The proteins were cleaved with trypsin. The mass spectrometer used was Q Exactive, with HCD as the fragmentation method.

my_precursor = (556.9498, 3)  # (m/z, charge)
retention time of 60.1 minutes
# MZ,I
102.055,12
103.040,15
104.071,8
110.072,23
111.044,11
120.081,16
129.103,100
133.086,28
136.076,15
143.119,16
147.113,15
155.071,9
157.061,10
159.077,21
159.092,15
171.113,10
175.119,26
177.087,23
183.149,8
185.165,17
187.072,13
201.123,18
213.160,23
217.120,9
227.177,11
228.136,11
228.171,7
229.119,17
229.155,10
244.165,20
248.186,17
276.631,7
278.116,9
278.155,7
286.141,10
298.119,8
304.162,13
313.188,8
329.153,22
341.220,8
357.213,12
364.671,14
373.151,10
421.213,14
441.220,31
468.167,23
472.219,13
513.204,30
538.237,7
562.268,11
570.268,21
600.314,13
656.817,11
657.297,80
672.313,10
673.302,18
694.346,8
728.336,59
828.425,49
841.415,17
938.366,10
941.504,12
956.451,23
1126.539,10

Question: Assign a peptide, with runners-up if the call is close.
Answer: KVEWGIDLASEHER 99%

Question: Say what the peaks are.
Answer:
102.055: immonium E
110.072: immonium H
143.119: GI-28 internal
159.077: AS internal
159.092: immonium W
171.113: GI internal
175.119: y1
201.123: VE-28 internal
228.171: b2
229.119: VE internal
276.631: y4-18^2
286.141: GID internal
304.162: y2
329.153: y5^2
357.213: b3
364.671: y6^2
373.151: EWG internal
421.213: y7^2
441.220: y3
472.219: VEWG internal
570.268: y4
600.314: b5
656.817: y11^2
657.297: y5
728.336: y6
828.425: b7
841.415: y7
941.504: b8
956.451: y8
1126.539: y10